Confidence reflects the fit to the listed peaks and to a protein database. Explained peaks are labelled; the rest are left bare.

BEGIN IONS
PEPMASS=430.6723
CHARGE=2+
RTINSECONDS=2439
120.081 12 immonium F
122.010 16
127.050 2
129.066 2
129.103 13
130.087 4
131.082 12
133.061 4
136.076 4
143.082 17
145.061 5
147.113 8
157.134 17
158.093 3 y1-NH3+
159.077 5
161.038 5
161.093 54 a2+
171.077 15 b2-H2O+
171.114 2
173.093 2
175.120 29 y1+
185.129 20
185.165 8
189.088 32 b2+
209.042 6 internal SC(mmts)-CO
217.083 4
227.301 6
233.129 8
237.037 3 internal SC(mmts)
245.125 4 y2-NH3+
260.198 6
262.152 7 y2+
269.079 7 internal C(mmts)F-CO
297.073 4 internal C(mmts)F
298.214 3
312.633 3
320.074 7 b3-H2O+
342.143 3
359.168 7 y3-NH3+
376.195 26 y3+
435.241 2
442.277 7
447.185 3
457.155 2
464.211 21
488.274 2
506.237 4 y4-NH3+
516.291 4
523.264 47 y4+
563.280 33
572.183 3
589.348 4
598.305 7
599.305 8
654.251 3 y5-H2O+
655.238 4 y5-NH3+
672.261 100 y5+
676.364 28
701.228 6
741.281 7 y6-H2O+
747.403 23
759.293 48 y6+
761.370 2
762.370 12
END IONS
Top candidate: TSC(mmts)FNSR
ID confidence: high, 99%
Not ruled out: none found
Modified residues: methylthio (MMTS) blocking on C3 | Precursor error: -1.9 ppm | Share of listed intensity explained: 55% | Cleavages seen: 6 of 6 | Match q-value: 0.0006

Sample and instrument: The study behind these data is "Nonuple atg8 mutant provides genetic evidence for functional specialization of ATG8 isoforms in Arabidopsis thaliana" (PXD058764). The sample is from Arabidopsis thaliana. Recorded for this sample: strain: Col-0; material: seedlings, 7-day-old; extract: streptavidin pull-down of biotinylated proteins, on-bead trypsin digest. Enzyme used for proteolysis: trypsin. The instrument was Orbitrap Exploris 480, and the fragmentation method was HCD.